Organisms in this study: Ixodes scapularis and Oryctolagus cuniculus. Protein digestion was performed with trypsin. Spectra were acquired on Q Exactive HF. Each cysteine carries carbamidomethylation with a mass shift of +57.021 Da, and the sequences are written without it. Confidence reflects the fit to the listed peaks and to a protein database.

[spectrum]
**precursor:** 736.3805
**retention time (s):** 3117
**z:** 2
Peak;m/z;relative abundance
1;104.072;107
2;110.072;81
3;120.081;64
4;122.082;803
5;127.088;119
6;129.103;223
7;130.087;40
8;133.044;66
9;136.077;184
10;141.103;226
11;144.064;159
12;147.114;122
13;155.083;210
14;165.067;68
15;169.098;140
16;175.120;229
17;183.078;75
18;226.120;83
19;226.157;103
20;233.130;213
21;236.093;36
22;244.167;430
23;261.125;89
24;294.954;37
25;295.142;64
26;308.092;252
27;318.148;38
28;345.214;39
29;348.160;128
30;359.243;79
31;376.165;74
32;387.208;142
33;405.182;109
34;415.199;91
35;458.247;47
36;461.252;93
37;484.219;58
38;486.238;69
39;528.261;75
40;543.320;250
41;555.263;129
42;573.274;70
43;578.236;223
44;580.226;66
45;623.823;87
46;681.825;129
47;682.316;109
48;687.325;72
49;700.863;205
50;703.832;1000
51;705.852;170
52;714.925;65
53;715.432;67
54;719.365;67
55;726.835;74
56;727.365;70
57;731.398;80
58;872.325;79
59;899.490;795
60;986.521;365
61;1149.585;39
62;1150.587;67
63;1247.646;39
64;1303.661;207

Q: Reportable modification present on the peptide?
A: No, nothing to report.

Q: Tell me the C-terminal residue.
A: K (lysine).

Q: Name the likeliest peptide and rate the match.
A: APGPYSPASTPTTPK - almost certain

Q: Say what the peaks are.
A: 129.103 (y1-H2O), 130.087 (y1-NH3), 136.077 (imm. Y), 141.103 (a2), 147.114 (y1), 169.098 (b2), 226.120 (b3), 226.157 (y2-H2O), 244.167 (y2), 318.148 (int. GPY), 345.214 (y3), 348.160 (int. PYS), 405.182 (int. GPYS), 415.199 (int. PGPY), 486.238 (b5), 543.320 (y5), 555.263 (b6-H2O), 573.274 (b6), 623.823 (y12^2), 700.863 (y14^2), 731.398 (y7), 899.490 (y9), 986.521 (y10), 1149.585 (y11), 1303.661 (y13)